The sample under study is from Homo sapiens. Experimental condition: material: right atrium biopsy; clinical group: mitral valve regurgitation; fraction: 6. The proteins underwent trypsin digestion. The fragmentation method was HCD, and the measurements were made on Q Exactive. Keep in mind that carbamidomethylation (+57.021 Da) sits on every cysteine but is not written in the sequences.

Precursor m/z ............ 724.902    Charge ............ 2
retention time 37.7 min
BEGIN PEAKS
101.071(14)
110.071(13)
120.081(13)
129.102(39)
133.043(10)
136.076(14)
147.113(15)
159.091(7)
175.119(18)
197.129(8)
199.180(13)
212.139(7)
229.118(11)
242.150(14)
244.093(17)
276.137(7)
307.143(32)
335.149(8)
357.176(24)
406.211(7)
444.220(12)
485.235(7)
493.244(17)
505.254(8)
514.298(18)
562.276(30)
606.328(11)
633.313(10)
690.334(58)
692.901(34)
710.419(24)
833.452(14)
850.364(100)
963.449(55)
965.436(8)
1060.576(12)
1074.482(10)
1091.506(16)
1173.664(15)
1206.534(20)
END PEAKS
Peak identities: y1-H2O (129.102), prec-CH4SO^2 (692.901), y2 (307.143), y4 (493.244), y10 (1173.664), y1 (147.113), y7 (833.452), y9 (1060.576), y5 (606.328), immonium C(cam) (133.043), b2 (276.137), b2-CH4SO (212.139), y3 (406.211)
Interpretation: KM(ox)ININILSVCK
P(correct): 99%
Other contenders: none in contention
PTMs: oxidation on M2
Chemical formula: C62H113N17O18S2
Explained intensity: 29%
Bond coverage: 8 of 11
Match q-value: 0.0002
Measured neutral mass: 1447.789 Da